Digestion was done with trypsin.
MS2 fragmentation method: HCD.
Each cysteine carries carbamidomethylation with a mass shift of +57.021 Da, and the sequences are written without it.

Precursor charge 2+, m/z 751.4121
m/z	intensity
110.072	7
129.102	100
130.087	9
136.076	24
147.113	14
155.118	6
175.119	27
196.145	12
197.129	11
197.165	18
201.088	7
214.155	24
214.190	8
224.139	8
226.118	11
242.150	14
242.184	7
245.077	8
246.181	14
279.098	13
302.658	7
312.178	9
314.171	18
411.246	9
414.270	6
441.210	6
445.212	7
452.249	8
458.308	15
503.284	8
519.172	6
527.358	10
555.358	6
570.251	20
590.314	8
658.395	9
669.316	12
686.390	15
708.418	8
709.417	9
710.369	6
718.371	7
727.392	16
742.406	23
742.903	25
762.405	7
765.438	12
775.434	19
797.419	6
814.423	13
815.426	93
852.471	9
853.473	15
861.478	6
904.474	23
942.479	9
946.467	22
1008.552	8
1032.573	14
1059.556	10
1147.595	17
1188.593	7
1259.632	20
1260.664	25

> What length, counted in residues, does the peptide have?
Length: 13 residues.

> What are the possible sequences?
QILDKETTDVIAR
P(correct): 0.95

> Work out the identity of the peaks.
[(175.12, "y(1)"), (214.16, "a(2)"), (224.14, "b(2)-18"), (242.15, "b(2)"), (452.25, "b(4)-18"), (458.31, "y(4)"), (710.37, "b(6)-17"), (727.39, "b(6)"), (742.41, "precursor-18(2+)"), (742.90, "precursor-17(2+)"), (775.43, "y(7)"), (904.47, "y(8)"), (1032.57, "y(9)"), (1147.60, "y(10)")]
Further peaks fit a co-eluting peptide: KIAELMPGASGAEVK, 2+, precursor 750.91. Ions: y(1) 147.11, y(2) 246.18, y(5) 503.28, y(6) 590.31, b(6) 686.39, y(8) 718.37, y(9) 815.43, y(10) 946.47, y(11) 1059.56, y(12) 1188.59, y(13) 1259.63